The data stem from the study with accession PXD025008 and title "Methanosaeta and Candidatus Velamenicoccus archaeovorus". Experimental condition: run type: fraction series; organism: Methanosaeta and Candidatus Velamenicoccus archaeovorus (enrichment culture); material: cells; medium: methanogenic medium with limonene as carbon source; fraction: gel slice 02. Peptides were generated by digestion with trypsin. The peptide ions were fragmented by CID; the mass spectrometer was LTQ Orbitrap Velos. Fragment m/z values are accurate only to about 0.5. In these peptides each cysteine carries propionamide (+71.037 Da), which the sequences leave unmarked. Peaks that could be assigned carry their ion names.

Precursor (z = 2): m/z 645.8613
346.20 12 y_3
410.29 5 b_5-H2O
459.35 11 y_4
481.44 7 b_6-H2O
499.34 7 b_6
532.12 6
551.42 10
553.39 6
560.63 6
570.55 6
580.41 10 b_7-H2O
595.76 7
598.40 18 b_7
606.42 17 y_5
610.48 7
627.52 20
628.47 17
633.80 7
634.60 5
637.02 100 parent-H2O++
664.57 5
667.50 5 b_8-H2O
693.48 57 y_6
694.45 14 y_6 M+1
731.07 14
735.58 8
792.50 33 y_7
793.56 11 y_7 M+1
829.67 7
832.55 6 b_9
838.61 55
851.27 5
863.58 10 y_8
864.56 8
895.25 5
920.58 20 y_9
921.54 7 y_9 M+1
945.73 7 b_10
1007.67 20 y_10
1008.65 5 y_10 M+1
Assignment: LGLSGAVSFLGNR
Confidence in the match: 99%
Close rivals: n/a
Modified residues: none
Chemical formula: C57H95N17O17
Theoretical neutral mass: 1289.7092 Da
Bonds covered: 8 of 12
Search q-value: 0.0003
Measured neutral mass: 1289.708 Da